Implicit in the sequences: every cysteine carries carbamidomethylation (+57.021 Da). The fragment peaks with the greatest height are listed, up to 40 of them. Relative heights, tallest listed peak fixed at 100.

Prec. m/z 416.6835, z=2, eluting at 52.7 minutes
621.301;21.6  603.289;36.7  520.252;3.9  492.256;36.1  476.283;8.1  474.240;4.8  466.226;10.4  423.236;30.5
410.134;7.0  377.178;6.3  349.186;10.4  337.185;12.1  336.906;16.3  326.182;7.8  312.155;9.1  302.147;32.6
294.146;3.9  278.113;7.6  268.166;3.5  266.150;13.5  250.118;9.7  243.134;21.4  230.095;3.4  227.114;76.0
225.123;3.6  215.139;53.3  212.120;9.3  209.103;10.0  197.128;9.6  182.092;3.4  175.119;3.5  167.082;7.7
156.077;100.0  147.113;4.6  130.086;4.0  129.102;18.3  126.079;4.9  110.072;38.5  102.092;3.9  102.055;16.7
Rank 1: LES[Phospho]PVAH (secure, 99%)
PTMs: phosphorylation on S3
Monoisotopic mass: 831.3528 Da
Error: -0.4 ppm
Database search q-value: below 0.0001
Taxon: Homo sapiens
Stretches of unproven order: L1-E2
Annotated peaks: 102.055 is E immonium | 110.072 is H immonium | 156.077 is y(1) | 197.128 is PV internal | 209.103 is y(2)-H2O | 212.120 is y(4)++ | 215.139 is a(2) | 225.123 is b(2)-H2O | 227.114 is y(2) | 243.134 is b(2) | 268.166 is PVA internal | 312.155 is b(3)-H3PO4 | 326.182 is y(3) | 410.134 is b(3) | 423.236 is y(4) | 492.256 is y(5)-H3PO4 | 621.301 is y(6)-H3PO4

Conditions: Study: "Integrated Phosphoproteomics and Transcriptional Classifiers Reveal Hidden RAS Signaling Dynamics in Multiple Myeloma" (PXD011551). In terms of species, the sample is from Homo sapiens. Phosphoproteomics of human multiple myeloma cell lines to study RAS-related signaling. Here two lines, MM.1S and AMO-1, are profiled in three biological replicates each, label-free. Recorded for this sample: health: multiple myeloma; strain: AMO-1; extract: phosphopeptide enrichment (Fe3+-IMAC). Proteolytic enzyme: trypsin. MS instrument: Q Exactive Plus | fragmentation: HCD.